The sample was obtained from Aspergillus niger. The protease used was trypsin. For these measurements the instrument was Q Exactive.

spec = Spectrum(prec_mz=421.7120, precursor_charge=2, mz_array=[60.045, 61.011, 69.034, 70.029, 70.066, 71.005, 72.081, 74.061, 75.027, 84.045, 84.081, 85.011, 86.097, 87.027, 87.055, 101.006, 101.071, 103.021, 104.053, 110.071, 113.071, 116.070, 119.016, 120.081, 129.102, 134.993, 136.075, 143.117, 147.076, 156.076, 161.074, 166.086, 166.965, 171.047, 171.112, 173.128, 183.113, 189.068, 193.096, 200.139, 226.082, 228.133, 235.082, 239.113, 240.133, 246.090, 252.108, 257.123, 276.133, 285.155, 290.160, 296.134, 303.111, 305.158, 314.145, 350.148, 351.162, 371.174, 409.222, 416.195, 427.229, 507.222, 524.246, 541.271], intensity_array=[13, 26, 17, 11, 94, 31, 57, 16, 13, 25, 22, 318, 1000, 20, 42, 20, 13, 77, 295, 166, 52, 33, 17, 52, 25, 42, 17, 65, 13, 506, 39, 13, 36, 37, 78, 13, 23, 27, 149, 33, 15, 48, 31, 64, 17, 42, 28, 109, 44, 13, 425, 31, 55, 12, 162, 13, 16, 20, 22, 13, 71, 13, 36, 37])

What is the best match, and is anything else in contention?
LGMNLGTH (prob. 99%)

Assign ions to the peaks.
- imm. T, 74.061
- imm. L/I, 86.097
- imm. N, 87.055
- imm. M, 104.053
- imm. H, 110.071
- a2, 143.117
- y1, 156.076
- int(GM-CO), 161.074
- b2, 171.112
- int(GM), 189.068
- int(NL-CO), 200.139
- int(NL), 228.133
- y2-H2O, 239.113
- int(MN), 246.090
- y2, 257.123
- int(NLG), 285.155
- y3-H2O, 296.134
- int(GMN), 303.111
- y3, 314.145
- y4-H2O, 409.222
- b4, 416.195
- y4, 427.229
- y5-NH3, 524.246
- y5, 541.271

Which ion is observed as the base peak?
The peak at m/z 86.097 belongs to imm. L/I, i.e. the immonium ion of leucine or isoleucine.

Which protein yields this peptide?
Endo-1,4-beta-xylanase B (xlnB, P55330), residues 197 to 204 (not unique: other genes encoding it, 3).

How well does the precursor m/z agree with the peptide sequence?
The calculated m/z is 421.7131, so the error is -2.6 ppm.

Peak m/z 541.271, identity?
At m/z 541.271 the ion is y5, which denotes the last 5 residues (NLGTH), charge 1+.